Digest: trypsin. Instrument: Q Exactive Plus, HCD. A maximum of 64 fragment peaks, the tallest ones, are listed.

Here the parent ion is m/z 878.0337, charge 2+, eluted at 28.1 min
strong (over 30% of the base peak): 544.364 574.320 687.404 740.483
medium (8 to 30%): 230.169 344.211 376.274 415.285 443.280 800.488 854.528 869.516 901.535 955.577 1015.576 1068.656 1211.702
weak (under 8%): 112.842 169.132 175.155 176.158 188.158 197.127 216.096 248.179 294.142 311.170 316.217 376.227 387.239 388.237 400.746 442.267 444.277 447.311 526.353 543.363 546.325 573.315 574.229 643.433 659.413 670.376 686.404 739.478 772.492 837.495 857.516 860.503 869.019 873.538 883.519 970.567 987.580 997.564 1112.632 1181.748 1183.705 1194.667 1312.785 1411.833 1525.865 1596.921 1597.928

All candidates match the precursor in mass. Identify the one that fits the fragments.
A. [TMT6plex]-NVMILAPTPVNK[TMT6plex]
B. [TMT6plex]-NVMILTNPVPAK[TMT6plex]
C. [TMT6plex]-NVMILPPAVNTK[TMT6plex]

Answer: B
Looking at matched b and y ions, we get 11 for A, 19 for B and 11 for C.

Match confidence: confident, 99%
Assigned peaks:
  169.132 int(PV-CO)
  197.127 int(PV)
  216.096 int(TN)
  230.169 cleaved tag
  311.170 int(NPV)
  316.217 a(1)
  344.211 b(1)
  376.274 y(1)
  415.285 a(2)
  442.267 int(ILTN)
  443.280 b(2)
  447.311 y(2)
  526.353 y(3)-H2O
  544.364 y(3)
  546.325 a(3)
  574.320 b(3)
  643.433 y(4)
  659.413 a(4)
  670.376 b(4)-NH3
  687.404 b(4)
  740.483 y(5)
  772.492 a(5)
  800.488 b(5)
  837.495 y(6)-NH3
  854.528 y(6)
  869.019 prec-H2O 2+
  869.516 prec-NH3 2+
  873.538 a(6)
  883.519 b(6)-H2O
  901.535 b(6)
  955.577 y(7)
  987.580 a(7)
  997.564 b(7)-H2O
  1015.576 b(7)
  1068.656 y(8)
  1112.632 b(8)
  1181.748 y(9)
  1183.705 a(9)
  1194.667 b(9)-NH3
  1211.702 b(9)
  1312.785 y(10)